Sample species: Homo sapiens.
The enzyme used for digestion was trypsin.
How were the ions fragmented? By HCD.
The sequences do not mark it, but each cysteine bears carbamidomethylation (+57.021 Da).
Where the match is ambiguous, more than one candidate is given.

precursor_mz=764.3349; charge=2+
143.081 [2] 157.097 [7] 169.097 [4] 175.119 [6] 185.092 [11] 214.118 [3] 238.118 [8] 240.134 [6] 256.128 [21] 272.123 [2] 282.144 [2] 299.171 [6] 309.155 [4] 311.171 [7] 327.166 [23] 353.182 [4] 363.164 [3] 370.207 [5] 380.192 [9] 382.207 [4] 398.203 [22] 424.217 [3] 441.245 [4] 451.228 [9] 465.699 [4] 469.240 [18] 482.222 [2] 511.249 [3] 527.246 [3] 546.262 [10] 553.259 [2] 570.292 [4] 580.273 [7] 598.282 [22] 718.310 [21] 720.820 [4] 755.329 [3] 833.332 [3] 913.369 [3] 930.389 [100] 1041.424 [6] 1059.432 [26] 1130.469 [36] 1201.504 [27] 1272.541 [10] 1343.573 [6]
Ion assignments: 930.389 -> y(8), 1130.469 -> y(10), 1201.504 -> y(11), 1059.432 -> y(9), 327.166 -> b(4), 598.282 -> b(7), 398.203 -> b(5), 256.128 -> b(3), 718.310 -> y(6), 469.240 -> b(6), 185.092 -> b(2), 1272.541 -> y(12), 546.262 -> y(4), 380.192 -> b(5)-H2O, 451.228 -> b(6)-H2O, 238.118 -> b(3)-H2O, 311.171 -> int(PAAA), 580.273 -> b(7)-H2O, 157.097 -> a(2), 240.134 -> int(PAA), 1041.424 -> y(9)-H2O, 1343.573 -> y(13), 175.119 -> y(1), 299.171 -> a(4), 370.207 -> a(5), 382.207 -> int(PAAAA), 309.155 -> b(4)-H2O, 441.245 -> a(6), 169.097 -> int(PA), 465.699 -> y(8)++, 720.820 -> y(14)++, 755.329 -> precursor-H2O++, 833.332 -> y(7), 913.369 -> y(8)-NH3, 214.118 -> int(AAA), 511.249 -> int(PAAAAE), 143.081 -> int(AA), 272.123 -> int(AAE)
Potential peptides: {"SPAAAAEPDGDQQDR": 0.99}
Formula: C60H94N20O27
Precursor error: -2.9 ppm
Matched intensity: 96%
Cleavages seen: 11 of 14